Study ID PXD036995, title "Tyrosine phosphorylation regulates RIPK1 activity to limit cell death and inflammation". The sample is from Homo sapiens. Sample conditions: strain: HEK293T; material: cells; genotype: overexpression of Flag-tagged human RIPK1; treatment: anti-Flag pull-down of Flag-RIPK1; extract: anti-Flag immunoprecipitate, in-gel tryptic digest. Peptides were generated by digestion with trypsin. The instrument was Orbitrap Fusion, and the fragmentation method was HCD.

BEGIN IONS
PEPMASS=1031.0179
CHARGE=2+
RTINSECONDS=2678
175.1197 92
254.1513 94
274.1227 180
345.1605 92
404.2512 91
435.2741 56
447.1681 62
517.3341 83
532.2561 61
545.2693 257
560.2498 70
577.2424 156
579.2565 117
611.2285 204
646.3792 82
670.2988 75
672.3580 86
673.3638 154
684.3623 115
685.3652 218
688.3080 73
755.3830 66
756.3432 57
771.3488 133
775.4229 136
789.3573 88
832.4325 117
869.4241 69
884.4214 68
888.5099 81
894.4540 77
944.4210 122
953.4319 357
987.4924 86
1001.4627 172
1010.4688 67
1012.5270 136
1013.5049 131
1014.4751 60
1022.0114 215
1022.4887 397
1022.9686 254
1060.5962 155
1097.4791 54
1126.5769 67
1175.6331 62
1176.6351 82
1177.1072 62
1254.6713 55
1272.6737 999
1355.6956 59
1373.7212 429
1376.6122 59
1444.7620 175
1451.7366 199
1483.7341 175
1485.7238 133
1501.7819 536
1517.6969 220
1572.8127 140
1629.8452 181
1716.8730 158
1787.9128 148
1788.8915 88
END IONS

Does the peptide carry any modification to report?
Yes, carbamidomethylation on C2.

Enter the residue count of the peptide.
20 residues.

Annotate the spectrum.
274.1227 → b2
345.1605 → b3
404.2512 → y3
517.3341 → y4
532.2561 → a6
560.2498 → b6
646.3792 → y5
670.2988 → b8-H2O
688.3080 → b8
771.3488 → b9-H2O
775.4229 → y6
789.3573 → b9
888.5099 → y7
894.4540 → y18^2
1022.0114 → precursor-H2O^2
1022.4887 → precursor-NH3^2
1060.5962 → y9
1175.6331 → y10
1176.6351 → y10 M+1
1254.6713 → y11-H2O
1272.6737 → y11
1355.6956 → y12-H2O
1373.7212 → y12
1444.7620 → y13
1501.7819 → y14
1572.8127 → y15
1629.8452 → y16
1716.8730 → y17
1787.9128 → y18

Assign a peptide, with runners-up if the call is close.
{"LC[Carbamidomethyl]ASGAGATPDTAIEEIKEK": 0.99}